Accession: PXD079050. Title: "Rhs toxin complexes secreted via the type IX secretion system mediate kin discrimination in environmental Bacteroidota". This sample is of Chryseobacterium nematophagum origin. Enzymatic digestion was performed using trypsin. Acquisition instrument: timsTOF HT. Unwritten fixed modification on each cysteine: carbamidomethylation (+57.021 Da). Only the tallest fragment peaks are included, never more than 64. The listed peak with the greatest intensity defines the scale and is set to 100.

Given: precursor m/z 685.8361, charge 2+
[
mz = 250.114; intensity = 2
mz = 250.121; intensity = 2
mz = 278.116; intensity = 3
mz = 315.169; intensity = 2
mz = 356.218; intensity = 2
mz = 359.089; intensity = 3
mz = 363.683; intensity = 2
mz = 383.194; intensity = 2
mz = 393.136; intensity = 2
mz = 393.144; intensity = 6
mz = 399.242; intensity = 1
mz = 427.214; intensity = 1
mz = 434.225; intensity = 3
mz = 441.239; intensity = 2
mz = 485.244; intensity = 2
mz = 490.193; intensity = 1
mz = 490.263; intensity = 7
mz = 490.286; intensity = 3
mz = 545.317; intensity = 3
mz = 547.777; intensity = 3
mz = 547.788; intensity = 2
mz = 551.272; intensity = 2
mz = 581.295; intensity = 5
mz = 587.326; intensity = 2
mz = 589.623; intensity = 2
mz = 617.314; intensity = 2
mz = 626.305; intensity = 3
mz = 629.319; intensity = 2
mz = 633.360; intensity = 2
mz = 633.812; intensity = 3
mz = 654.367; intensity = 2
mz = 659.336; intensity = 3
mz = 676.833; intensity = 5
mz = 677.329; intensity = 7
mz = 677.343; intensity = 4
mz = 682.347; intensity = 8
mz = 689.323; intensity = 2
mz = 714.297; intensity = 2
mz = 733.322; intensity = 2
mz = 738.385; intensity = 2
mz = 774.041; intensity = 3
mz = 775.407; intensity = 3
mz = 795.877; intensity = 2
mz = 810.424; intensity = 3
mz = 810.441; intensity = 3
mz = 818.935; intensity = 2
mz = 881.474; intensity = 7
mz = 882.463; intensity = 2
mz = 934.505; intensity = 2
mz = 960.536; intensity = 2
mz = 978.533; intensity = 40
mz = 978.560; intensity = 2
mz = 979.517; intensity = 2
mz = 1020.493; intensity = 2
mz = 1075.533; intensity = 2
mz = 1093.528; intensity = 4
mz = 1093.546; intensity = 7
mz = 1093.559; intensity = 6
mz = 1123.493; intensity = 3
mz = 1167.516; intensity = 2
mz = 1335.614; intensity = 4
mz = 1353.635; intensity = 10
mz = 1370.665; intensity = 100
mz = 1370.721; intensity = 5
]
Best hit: NYDPAKTFTEGK
Match confidence: firm, 99%
Modifications: none
Theoretical neutral mass: 1369.6514 Da
Mass error: +4.6 ppm
Backbone bonds with an ion: 8 of 11
Neutral mass: 1369.658 Da
Order not fixed by the main ion series: N1-Y2, T9-E10, G11-K12
Annotation: 250.121 is a2; 278.116 is b2; 315.169 is y3-H2O; 393.144 is b3; 434.225 is y4; 441.239 is y8^2; 490.193 is b4; 581.295 is y5; 676.833 is parent-H2O^2; 677.329 is parent-NH3^2; 682.347 is y6; 689.323 is b6; 810.441 is y7; 881.474 is y8; 978.533 is y9; 1020.493 is b9-H2O; 1075.533 is y10-H2O; 1093.559 is y10; 1167.516 is b10; 1370.665 is parent